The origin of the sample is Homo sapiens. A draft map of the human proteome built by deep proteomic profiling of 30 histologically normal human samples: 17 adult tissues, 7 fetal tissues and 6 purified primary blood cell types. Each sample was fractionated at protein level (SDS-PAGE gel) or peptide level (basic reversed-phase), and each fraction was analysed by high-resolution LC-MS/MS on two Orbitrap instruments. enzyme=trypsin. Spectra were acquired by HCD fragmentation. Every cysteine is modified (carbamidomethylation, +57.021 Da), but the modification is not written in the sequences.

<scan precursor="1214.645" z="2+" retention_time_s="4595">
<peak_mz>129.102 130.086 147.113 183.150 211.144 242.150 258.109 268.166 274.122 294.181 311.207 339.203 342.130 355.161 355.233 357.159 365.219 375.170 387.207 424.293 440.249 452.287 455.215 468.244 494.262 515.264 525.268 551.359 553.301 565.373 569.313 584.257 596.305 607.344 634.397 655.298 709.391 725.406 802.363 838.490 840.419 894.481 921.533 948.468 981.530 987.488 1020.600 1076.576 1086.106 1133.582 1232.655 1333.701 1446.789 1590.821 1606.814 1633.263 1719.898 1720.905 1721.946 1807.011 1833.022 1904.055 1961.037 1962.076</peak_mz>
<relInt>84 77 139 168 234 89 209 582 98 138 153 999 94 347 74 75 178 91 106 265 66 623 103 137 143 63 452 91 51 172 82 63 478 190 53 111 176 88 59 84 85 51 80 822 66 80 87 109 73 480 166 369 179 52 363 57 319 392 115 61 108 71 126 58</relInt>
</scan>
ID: [Carbamyl]-DVPIGAIICITVGKPEDIEAFK
Posterior probability: 99%
Formula: C109H178N26O34S
Precursor neutral mass: 2427.275 Da
Order taken from the database: D1-V2, G13-K14, P15-D17
Identified fragments: y(1)-H2O (129.102), y(1)-NH3 (130.086), y(1) (147.113), internal-PI-CO (183.150), internal-PI (211.144), internal-IGA (242.150), b(2) (258.109), internal-PIG (268.166), internal-IC (274.122), y(2) (294.181), internal-PIGA (339.203), internal-PED (342.130), b(3) (355.161), internal-IGAI (355.233), internal-CIT-H2O (357.159), y(3) (365.219), internal-CIT (375.170), internal-IIC (387.207), a(4) (440.249), internal-PIGAI (452.287), internal-PEDI (455.215), b(4) (468.244), y(4) (494.262), b(5) (525.268), internal-PIGAII (565.373), internal-PEDIE (584.257), b(6) (596.305), y(5) (607.344), internal-PEDIEA (655.298), b(7) (709.391), y(8) (948.468), y(10) (1133.582), y(11) (1232.655), y(12) (1333.701), y(13) (1446.789), y(14) (1606.814), y(15) (1719.898), y(15) iso1 (1720.905), y(18) (1961.037)